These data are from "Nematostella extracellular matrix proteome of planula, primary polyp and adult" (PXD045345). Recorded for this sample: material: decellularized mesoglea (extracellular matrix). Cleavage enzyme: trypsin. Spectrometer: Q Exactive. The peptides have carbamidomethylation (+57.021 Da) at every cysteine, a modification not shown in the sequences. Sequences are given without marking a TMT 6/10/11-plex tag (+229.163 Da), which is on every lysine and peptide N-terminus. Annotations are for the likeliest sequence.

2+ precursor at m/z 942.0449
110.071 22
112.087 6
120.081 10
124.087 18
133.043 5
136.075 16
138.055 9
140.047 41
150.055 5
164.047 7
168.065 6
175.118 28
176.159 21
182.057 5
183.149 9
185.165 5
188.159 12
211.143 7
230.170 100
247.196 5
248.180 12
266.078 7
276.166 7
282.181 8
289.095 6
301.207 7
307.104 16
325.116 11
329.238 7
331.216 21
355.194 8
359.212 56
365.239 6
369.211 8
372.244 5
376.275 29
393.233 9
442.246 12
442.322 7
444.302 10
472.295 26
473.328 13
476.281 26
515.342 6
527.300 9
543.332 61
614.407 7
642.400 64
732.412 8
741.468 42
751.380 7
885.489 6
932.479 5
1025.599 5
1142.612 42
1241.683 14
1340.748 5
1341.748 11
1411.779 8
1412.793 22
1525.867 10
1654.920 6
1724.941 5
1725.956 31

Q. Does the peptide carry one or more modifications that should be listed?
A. Modified: yes (deamidation on Q1).

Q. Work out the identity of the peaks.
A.
y(1) +R 175.118
y(2) +T 276.166
y(4) +VT 476.281
y(9) 932.479
y(11) +PI 1142.612
y(12) +V 1241.683
y(13) +V 1340.748
y(14) +A 1411.779
b(1) +Q(deam) 359.212
b(2) +I 472.295
b(3) +A 543.332
b(4) +V 642.400
b(5) +V 741.468
a(1) 331.216
a(2) 444.302
a(3) 515.342
a(4) 614.407
internal-PI-CO 183.149
internal-PI 211.143
internal-PIA 282.181
immonium R-NH3 112.087
whole tag 230.170

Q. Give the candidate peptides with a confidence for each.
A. Q(deam)IAVVPIAVGNDVTTR
Conf.: 99%

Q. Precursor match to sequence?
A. The calculated m/z equals 942.0436; accordingly, the error equals +1.4 ppm.